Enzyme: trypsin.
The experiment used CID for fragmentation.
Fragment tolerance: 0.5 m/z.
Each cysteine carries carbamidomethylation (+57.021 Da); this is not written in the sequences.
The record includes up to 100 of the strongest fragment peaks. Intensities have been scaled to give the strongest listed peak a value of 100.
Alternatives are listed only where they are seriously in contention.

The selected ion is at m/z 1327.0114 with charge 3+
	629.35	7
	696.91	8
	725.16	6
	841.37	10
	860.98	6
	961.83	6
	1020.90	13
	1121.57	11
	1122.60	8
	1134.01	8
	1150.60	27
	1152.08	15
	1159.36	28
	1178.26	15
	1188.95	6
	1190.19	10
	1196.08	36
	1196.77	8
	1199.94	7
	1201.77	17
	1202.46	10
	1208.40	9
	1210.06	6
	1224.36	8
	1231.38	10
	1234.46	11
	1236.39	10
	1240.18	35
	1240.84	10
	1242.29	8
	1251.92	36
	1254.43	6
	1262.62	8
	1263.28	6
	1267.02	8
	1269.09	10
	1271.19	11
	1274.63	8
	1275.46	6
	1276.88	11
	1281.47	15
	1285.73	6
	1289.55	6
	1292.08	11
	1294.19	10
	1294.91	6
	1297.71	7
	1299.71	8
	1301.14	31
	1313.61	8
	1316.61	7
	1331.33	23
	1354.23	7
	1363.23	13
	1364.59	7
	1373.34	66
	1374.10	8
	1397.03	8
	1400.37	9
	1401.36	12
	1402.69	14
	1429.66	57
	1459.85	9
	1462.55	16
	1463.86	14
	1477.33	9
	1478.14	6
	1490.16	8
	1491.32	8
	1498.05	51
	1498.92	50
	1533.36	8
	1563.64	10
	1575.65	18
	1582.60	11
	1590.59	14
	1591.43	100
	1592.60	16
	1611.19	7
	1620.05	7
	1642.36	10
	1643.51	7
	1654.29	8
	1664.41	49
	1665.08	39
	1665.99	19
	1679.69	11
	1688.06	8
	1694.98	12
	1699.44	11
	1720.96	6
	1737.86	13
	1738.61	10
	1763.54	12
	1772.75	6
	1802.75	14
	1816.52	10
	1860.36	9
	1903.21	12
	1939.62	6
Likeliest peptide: LFDQFFGEHLLESDLFSTATSLSPFYLRPPSFLR selected as M+1
Confidence in the match: 55%
Not ruled out: -
Precursor neutral mass: 3978.012 Da (M+1 peak)
Fragment assignments: 696.91 (y11(2+)); 1020.90 (y18(2+)); 1121.57 (b9); 1122.60 (b9 M+1); 1201.77 (y31(3+)); 1208.40 (y21(2+)); 1234.46 (b10); 1240.18 (y32(3+)); 1251.92 (y22(2+)); 1429.66 (y25(2+)); 1498.05 (y26(2+)); 1563.64 (b13); 1664.41 (y29(2+)); 1737.86 (y30(2+)); 1763.54 (b31-H2O(2+))